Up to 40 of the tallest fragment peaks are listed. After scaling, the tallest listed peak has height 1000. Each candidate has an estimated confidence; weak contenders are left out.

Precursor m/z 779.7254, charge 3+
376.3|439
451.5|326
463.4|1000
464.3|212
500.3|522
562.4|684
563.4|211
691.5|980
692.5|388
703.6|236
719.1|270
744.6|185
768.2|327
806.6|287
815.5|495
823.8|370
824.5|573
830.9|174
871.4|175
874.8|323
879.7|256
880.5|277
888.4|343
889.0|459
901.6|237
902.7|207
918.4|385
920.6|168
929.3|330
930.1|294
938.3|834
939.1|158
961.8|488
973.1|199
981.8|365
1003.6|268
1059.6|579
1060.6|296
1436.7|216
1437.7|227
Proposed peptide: DNWSSSDGK[TMT6plex]DDPIEVSK[TMT6plex] (confidence 99%)
Mods: a TMT 6/10/11-plex tag on K9 and a TMT 6/10/11-plex tag on K17; Theoretical neutral mass: 2336.1538 Da; Intensity explained: 59%; Cleavages seen: 10 of 16; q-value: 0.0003; Source protein: Nuclear pore complex protein Nup133 (NUP133, Q8WUM0); Residues: 1081-1097; Protein's organism: Homo sapiens
Interpreted peaks:
376.3|439 "y1"
451.5|326 "y6^2"
463.4|1000 "y2"
464.3|212 "y2 iso1"
500.3|522 "unknown"
562.4|684 "y3"
563.4|211 "y3 iso1"
691.5|980 "y4"
692.5|388 "y4 iso1"
703.6|236 "y15^3"
719.1|270 "b11^2"
744.6|185 "unknown"
768.2|327 "unknown"
806.6|287 "unknown"
815.5|495 "unknown"
823.8|370 "b13^2"
824.5|573 "unknown"
830.9|174 "y11^2"
871.4|175 "unknown"
874.8|323 "y12^2"
879.7|256 "unknown"
880.5|277 "unknown"
888.4|343 "b14^2"
889.0|459 "unknown"
901.6|237 "y6"
902.7|207 "unknown"
918.4|385 "y13^2"
920.6|168 "unknown"
929.3|330 "unknown"
930.1|294 "unknown"
938.3|834 "b15^2"
939.1|158 "unknown"
961.8|488 "y14^2"
973.1|199 "unknown"
981.8|365 "b16^2"
1003.6|268 "unknown"
1059.6|579 "unknown"
1060.6|296 "unknown"
1436.7|216 "b11"
1437.7|227 "b11 iso1"

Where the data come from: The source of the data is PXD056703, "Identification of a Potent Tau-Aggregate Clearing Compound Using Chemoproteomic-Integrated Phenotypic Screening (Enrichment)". The origin of the sample is Homo sapiens. Sample conditions: strain: SH-SY5Y; material: cell lysate; extract: streptavidin enrichment of probe-labelled proteins. Digest: trypsin. Fragmentation: CID; instrument: Orbitrap Fusion Lumos. Expect fragment mass errors of up to 0.5 m/z.